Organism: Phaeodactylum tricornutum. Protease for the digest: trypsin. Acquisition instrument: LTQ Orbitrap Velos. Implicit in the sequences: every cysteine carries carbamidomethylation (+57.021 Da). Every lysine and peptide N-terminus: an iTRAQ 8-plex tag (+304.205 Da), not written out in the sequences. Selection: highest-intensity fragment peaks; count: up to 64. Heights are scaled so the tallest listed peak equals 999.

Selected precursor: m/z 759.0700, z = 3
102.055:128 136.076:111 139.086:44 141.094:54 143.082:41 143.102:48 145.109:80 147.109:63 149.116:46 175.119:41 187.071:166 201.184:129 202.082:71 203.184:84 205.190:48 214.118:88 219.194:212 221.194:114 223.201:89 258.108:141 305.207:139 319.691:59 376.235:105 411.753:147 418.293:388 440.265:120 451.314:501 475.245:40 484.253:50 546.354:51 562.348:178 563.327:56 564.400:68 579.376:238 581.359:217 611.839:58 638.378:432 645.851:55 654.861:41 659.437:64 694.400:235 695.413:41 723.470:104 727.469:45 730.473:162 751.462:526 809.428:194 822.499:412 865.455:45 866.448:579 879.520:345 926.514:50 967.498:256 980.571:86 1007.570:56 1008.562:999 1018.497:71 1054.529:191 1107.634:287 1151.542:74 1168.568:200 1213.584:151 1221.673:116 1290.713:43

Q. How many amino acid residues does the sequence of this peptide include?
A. Peptide length = 16 residues.

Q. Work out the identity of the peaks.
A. 102.055 is E immonium, 136.076 is Y immonium, 187.071 is internal GE, 202.082 is internal NS, 214.118 is internal VN, 258.108 is internal AGE, 418.293 is b1, 451.314 is y1, 475.245 is y6-H2O^2, 484.253 is y6^2, 562.348 is y2-NH3, 579.376 is y2, 581.359 is b2, 638.378 is b3, 694.400 is y3, 723.470 is a4, 751.462 is b4, 809.428 is y4, 822.499 is b5, 866.448 is y5, 879.520 is b6, 967.498 is y6, 980.571 is a7, 1008.562 is b7, 1054.529 is y7, 1107.634 is b8, 1151.542 is y8-NH3, 1168.568 is y8, 1221.673 is b9

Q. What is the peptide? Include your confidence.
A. {"LYGLAGEVNSTGDDQK": 0.99}

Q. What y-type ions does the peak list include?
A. y1, y2, y3, y4, y5, y6, y7 and y8.

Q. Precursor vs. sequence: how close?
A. By calculation the m/z is 759.0724, which means an error of -3.1 ppm.